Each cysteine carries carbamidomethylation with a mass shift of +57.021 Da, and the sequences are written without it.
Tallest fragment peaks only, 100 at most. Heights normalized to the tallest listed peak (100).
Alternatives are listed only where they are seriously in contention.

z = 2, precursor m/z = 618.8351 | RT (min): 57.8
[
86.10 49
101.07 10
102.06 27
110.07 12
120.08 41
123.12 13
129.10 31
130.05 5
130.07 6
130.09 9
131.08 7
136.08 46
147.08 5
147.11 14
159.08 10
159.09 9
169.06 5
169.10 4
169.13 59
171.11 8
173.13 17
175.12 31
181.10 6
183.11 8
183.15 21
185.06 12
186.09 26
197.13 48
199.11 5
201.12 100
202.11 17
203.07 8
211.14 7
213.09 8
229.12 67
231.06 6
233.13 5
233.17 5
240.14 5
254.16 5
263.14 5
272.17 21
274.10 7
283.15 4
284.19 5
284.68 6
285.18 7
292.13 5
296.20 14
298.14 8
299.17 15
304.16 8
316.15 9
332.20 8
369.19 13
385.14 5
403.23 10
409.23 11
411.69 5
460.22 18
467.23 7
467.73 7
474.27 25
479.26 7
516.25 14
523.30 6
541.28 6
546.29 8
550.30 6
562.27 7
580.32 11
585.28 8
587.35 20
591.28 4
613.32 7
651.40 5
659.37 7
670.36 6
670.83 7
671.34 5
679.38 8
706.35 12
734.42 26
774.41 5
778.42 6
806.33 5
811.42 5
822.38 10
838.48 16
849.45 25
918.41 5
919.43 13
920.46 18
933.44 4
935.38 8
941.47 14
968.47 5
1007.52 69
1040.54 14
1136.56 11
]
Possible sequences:
- PVVYVEAFGQK 0.90
Molecular formula: C59H89N13O16 | Theoretical neutral mass: 1235.6550 Da | Precursor mass error: +0.5 ppm | Bond coverage: 7 of 10 | Observed mass: 1235.656 Da | Specificity: one end was not made by the enzyme | Stretches of unproven order: P1-V2, V5-E6, G9-Q10
Assigned peaks:
147.11 y1
332.20 y3
479.26 y4
550.30 y5
778.42 y7
941.47 y8
1040.54 y9
197.13 b2
296.20 b3
129.10 y1-H2O
130.09 y1-NH3
169.13 a2
101.07 Imm-Q
102.06 Imm-E
120.08 Imm-F
136.08 Imm-Y

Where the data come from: Sample organism: Ectocarpus siliculosus. Sample details: strain: Ec32; material: histones from isolated nuclei; extract: acid-extracted histones, SDS-PAGE gel band, protease digest. Proteins were digested with trypsin. The instrument in this experiment was Q Exactive HF-X; ions were fragmented by HCD.